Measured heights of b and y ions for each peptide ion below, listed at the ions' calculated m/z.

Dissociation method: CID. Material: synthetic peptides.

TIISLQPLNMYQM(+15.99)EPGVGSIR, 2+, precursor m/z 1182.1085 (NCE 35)
375.235 <2> = y3
415.255 <3> = b4
432.257 <11> = y4
528.339 <4> = b5
531.325 <2> = y5
588.346 <2> = y6
656.398 <11> = b6
685.399 <59> = y7
814.442 <15> = y8
854.413 <18> = y15++
866.535 <4> = b8
918.443 <11> = y16++
961.477 <16> = y9
974.985 <4> = y17++
980.578 <3> = b9
1018.501 <19> = y18++
1075.043 <20> = y19++
1089.536 <22> = y10
1111.618 <11> = b10
1131.585 <1> = y20++
1252.599 <22> = y11
1274.681 <5> = b11
1383.640 <13> = y12
1402.740 <4> = b12
1497.682 <18> = y13
1549.775 <6> = b13
1610.766 <2> = y14
1678.818 <19> = b14
1707.819 <100> = y15
1835.878 <12> = y16
1931.961 <9> = b17
1948.962 <1> = y17

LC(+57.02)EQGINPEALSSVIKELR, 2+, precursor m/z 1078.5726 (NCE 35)
403.165 <2> = b3
417.246 <4> = y3
522.824 <2> = y9++
531.223 <4> = b4
545.341 <7> = y4
558.343 <2> = y10++
588.245 <5> = b5
622.864 <2> = y11++
658.425 <14> = y5
671.390 <2> = y12++
701.329 <5> = b6
728.412 <5> = y13++
757.493 <6> = y6
813.465 <4> = y15++
815.372 <7> = b7
844.525 <12> = y7
870.453 <3> = b16++
877.494 <8> = y16++
912.424 <2> = b8
931.557 <35> = y8
934.975 <4> = b17++
942.015 <9> = y17++
991.517 <5> = b18++
1022.031 <7> = y18++
1041.467 <15> = b9
1044.641 <27> = y9
1112.504 <6> = b10
1115.678 <26> = y10
1225.588 <8> = b11
1244.721 <8> = y11
1312.620 <3> = b12
1341.774 <100> = y12
1455.817 <61> = y13
1498.721 <4> = b14
1568.901 <5> = y14
1611.805 <2> = b15
1625.922 <12> = y15
1868.942 <6> = b17
1883.023 <2> = y17
1982.026 <3> = b18

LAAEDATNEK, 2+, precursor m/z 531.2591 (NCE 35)
185.128 <20> = b2
256.166 <8> = b3
276.155 <2> = y2
385.208 <10> = b4
390.198 <7> = y3
439.199 <18> = y8++
474.717 <4> = y9++
491.246 <11> = y4
500.235 <8> = b5
562.283 <13> = y5
571.272 <4> = b6
672.320 <3> = b7
677.310 <37> = y6
786.363 <2> = b8
806.353 <28> = y7
877.390 <100> = y8
915.405 <2> = b9
948.427 <12> = y9

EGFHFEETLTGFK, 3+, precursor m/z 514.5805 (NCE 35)
283.171 <11> = y5++
334.140 <11> = b3
351.203 <37> = y3
452.250 <100> = y4
471.199 <16> = b4
565.334 <37> = y5
666.382 <26> = y6
795.425 <5> = y7

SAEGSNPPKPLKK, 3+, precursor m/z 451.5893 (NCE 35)
159.076 <9> = b2
288.119 <3> = b3
404.276 <3> = y7++
504.814 <3> = y9++
533.324 <40> = y10++
597.846 <100> = y11++
633.364 <2> = y12++

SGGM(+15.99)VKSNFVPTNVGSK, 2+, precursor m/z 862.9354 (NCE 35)
291.166 <5> = y3
349.118 <4> = b4
390.235 <4> = y4
448.186 <7> = b5
504.278 <3> = y5
512.250 <3> = b10++
576.281 <11> = b6
605.325 <2> = y6
639.346 <4> = y12++
663.313 <3> = b7
668.322 <1> = b13++
688.880 <2> = y13++
702.378 <100> = y7
717.856 <3> = b14++
762.398 <9> = y14++
777.356 <4> = b8
790.909 <6> = y15++
801.446 <13> = y8
819.419 <1> = y16++
924.424 <7> = b9
948.515 <7> = y9
1023.493 <43> = b10
1062.558 <9> = y10
1149.590 <30> = y11
1221.593 <1> = b12
1277.685 <11> = y12
1335.636 <3> = b13
1376.753 <2> = y13
1434.705 <6> = b14
1491.726 <1> = b15
1523.789 <2> = y14

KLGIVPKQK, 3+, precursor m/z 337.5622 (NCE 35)
147.113 <8> = y1
242.186 <24> = b2
250.663 <52> = y4++
275.171 <4> = y2
300.197 <8> = y5++
385.250 <44> = y7++
403.266 <4> = y3
412.292 <44> = b4
432.787 <20> = b8++
441.792 <100> = y8++
500.319 <68> = y4
511.360 <8> = b5